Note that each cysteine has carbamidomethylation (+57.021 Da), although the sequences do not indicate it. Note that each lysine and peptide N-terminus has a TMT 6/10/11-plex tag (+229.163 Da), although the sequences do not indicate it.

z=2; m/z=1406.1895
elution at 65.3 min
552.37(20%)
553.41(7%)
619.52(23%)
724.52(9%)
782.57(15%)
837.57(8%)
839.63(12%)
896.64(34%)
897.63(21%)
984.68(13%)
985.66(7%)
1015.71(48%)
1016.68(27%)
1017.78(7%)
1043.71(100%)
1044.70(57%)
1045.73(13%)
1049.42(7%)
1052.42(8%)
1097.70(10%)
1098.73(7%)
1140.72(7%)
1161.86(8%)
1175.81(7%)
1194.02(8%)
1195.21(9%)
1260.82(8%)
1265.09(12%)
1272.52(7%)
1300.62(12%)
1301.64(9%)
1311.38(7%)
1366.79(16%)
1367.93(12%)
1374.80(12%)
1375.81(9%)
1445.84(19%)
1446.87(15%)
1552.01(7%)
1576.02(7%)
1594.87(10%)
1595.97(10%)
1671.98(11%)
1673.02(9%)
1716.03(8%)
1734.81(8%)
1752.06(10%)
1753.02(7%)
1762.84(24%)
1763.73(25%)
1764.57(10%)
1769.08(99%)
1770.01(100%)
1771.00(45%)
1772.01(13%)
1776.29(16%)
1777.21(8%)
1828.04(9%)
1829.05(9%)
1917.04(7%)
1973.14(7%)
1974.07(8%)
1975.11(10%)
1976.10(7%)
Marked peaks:
* 1770.01 = y15 13C
* 1043.71 = b7
* 1769.08 = y15
* 1044.70 = b7 13C
* 1015.71 = y18^2+ or a7
* 896.64 = b6
* 619.52 = b3
* 897.63 = b6 13C
* 552.37 = y4
* 1445.84 = y12
* 1366.79 = b10
* 782.57 = b4
* 1446.87 = y12 13C
* 984.68 = y8
* 1367.93 = b10 13C
* 839.63 = b5
* 1374.80 = y11
* 1671.98 = y14
* 1752.06 = y15-NH3
* 1097.70 = y9
* 1829.05 = b14 13C
* 1828.04 = b14
* 1375.81 = y11 13C
* 1673.02 = y14 13C
* 724.52 = y6
* 1974.07 = y17 13C
* 1161.86 = y20^2+
* 837.57 = y7
* 1260.82 = y10
* 1973.14 = y17
* 553.41 = y4 13C
* 1753.02 = y15-NH3 13C
* 985.66 = y8 13C
* 1140.72 = b8
* 1552.01 = b12
* 1098.73 = y9 13C
Proposed sequence: LFEYGGFPPEANYLFLGDYVDR (prob. 99%)
Modified residues: only the fixed ones | Calculated mass: 2810.3795 Da | Precursor mass error: -5.3 ppm | Matched intensity: 69% | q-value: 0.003 | Measured neutral mass: 2810.364 Da | Residues the ladder does not order: L1-F2, P9-E10, G17-D18, Y19-R22

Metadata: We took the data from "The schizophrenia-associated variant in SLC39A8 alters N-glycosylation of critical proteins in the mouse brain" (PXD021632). Sample conditions: organism: Mus musculus; material: cerebral cortex; time: adult; extract: N-glycopeptides (HILIC and multi-lectin enrichment, PNGase F deglycosylated); fraction: 11. Protease used: trypsin. For these measurements the instrument was Orbitrap Fusion Lumos and fragmentation was done by CID. Fragments were measured at unit resolution, so match them within 0.5 m/z.